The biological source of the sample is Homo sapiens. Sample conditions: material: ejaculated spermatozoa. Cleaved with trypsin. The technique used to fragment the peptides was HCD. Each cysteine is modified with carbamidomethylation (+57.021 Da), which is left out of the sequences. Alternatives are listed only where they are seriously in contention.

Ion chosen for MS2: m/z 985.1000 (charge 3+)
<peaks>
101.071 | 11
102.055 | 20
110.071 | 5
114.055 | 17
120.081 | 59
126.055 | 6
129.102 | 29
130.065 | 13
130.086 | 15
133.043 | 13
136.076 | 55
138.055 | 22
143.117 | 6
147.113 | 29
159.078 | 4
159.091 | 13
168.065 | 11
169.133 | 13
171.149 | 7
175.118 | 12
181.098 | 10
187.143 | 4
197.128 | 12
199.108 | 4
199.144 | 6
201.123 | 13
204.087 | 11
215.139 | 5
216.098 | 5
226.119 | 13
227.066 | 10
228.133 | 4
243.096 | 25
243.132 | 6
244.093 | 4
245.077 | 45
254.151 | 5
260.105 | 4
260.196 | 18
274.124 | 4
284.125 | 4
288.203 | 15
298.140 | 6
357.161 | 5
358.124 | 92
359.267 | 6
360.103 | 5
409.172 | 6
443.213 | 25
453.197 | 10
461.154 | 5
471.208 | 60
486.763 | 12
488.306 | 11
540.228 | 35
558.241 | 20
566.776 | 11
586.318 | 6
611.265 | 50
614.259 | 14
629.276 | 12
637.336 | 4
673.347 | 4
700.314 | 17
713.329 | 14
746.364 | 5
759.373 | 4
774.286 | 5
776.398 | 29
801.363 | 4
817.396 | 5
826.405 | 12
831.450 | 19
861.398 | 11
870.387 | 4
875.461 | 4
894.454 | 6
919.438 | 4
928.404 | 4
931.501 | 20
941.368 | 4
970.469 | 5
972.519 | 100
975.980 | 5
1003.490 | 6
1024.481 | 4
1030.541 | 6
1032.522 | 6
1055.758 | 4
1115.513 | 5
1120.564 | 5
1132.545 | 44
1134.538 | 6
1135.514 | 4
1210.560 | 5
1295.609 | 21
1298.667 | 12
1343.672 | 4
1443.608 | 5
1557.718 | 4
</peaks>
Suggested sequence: [+42.0106]-AEDLSAATSYTEDDFYCPVCQEVLK
P(correct): 99%
Lower-ranked matches: n/a
Modified residues: acetylation on the N-terminus | Calculated mass: 2952.2681 Da | Precursor error: +3.4 ppm | Explained intensity: 72% | Species: Homo sapiens | Neutral mass: 2952.278 Da | Order not shown by the fragments: S9-D13, D14-F15, C20-Q21
Peak labels:
- 147.11: y1 +K
- 260.20: y2 +L
- 359.27: y3 +V
- 488.31: y4 +E
- 776.40: y6 +CQ
- 875.46: y7 +V
- 972.52: y8 +P
- 486.76: y8++
- 1132.55: y9 +C
- 566.78: y9++
- 1295.61: y10 +Y
- 1557.72: y12 +DF
- 114.06: b1 +[+42.0106]-A
- 243.10: b2 +E
- 358.12: b3 +D
- 471.21: b4 +L
- 558.24: b5 +S
- 629.28: b6 +A
- 700.31: b7 +A
- 801.36: b8 +T
- 129.10: y1-H2O
- 130.09: y1-NH3
- 759.37: y6-NH3
- 1115.51: y9-NH3
- 713.33: y11-NH3++
- 453.20: b4-H2O
- 540.23: b5-H2O
- 611.27: b6-H2O
- 870.39: b9-H2O
- 443.21: a4
- 159.08: SA internal
- 169.13: PV-CO internal
- 197.13: PV internal
- 201.12: LS internal
- 227.07: ED-H2O internal
- 245.08: ED internal
- 260.11: VC internal
- 357.16: CPV internal
- 360.10: EDD internal
- 461.15: TEDD internal
- 614.26: PVCQE internal
- 101.07: imm. Q
- 102.06: imm. E
- 120.08: imm. F
- 133.04: imm. C(cam)
- 136.08: imm. Y